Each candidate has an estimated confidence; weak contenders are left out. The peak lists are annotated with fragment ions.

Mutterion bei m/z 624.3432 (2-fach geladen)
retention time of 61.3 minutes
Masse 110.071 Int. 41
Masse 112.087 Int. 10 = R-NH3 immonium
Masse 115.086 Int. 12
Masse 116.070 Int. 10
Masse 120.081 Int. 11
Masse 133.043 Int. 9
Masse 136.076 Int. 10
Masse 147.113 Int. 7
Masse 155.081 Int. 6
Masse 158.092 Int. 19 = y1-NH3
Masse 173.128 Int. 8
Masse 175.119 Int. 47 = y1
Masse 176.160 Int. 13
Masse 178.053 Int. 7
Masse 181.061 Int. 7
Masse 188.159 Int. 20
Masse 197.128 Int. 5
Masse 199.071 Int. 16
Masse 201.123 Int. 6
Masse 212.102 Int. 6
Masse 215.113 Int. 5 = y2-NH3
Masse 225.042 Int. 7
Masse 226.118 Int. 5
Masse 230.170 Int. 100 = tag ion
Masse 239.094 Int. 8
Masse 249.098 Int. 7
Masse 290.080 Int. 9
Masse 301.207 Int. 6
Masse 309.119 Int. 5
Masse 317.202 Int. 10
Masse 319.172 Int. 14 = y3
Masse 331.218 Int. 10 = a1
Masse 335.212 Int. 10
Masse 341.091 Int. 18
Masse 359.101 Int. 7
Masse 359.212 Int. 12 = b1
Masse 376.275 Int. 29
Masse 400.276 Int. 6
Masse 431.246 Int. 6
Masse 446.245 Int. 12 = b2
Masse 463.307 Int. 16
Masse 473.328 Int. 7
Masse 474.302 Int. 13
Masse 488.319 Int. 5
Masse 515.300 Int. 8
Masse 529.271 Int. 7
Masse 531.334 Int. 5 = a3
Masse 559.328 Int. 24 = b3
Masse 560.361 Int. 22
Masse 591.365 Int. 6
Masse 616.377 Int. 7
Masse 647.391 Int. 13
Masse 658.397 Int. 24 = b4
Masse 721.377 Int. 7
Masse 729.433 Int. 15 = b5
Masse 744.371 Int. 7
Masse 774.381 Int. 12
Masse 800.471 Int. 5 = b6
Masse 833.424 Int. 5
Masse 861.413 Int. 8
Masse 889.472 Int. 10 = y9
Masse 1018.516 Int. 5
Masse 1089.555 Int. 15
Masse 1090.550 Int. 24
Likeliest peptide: (+229.16)-ESLVAAESGR
Conf.: firm
Alternative assignments: none found
Formula: C49[13C]4H91N14[15N]O19; Precursor mass error: -0.1 ppm; Backbone bonds with an ion: 8 of 9; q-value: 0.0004; Protein match: GATOR2 complex protein WDR24 (WDR24, Q96S15); Residues: 357-366; Organism: Homo sapiens; Residues the ladder does not order: S8-G9

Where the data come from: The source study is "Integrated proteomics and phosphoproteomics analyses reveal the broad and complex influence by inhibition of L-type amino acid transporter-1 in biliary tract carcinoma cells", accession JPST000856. Biological source: Homo sapiens. Recorded for this sample: strain: KKU-100; material: biliary tract cancer cells; extract: whole proteome. The digesting enzyme was trypsin. Instrument = Q Exactive.